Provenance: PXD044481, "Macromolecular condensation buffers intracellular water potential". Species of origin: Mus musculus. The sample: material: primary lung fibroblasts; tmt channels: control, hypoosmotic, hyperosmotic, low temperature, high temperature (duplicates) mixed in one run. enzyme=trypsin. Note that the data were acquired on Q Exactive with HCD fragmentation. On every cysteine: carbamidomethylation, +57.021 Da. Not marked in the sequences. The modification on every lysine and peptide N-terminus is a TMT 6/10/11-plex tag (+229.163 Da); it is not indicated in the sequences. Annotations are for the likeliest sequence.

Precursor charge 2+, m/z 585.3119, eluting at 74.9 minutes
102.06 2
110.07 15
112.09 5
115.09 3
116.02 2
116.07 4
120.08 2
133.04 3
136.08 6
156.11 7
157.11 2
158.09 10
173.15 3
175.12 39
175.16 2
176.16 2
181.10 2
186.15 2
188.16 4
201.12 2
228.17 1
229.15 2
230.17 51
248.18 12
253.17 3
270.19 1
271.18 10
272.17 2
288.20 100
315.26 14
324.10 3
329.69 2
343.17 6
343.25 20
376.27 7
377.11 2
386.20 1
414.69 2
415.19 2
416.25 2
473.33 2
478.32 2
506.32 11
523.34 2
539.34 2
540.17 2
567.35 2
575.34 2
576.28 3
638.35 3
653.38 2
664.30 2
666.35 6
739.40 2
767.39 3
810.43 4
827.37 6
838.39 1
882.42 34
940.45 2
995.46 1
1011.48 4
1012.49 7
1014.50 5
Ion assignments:
- y2, 288.20
- tag ion, 230.17
- y1, 175.12
- b5, 882.42
- b1, 343.25
- a1, 315.26
- b2, 506.32
- y2-NH3, 271.18
- y1-NH3, 158.09
- imm(Y), 136.08
- y6, 827.37
- b3, 666.35
- imm(R-NH3), 112.09
- imm(C(cam)), 133.04
- int(YC), 324.10
- a3, 638.35
- b4, 767.39
- int(CTD), 377.11
- y1-H2O, 157.11
- a2, 478.32
- int(YCTD), 540.17
- a4, 739.40
- y5, 664.30
- y2-H2O, 270.19
- y3-NH3, 386.20
Likeliest peptide: IYCTDLR [99%]
Modified residues: only the fixed ones; Formula: C48[13C]4H85N12[15N]O15S; Theoretical neutral mass: 1168.6113 Da; Precursor mass error: -1.8 ppm; Share of listed intensity explained: 72%; Bond coverage: 6 of 6; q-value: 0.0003; Protein's organism: Mus musculus; Observed mass: 1168.609 Da; Order taken from the database: none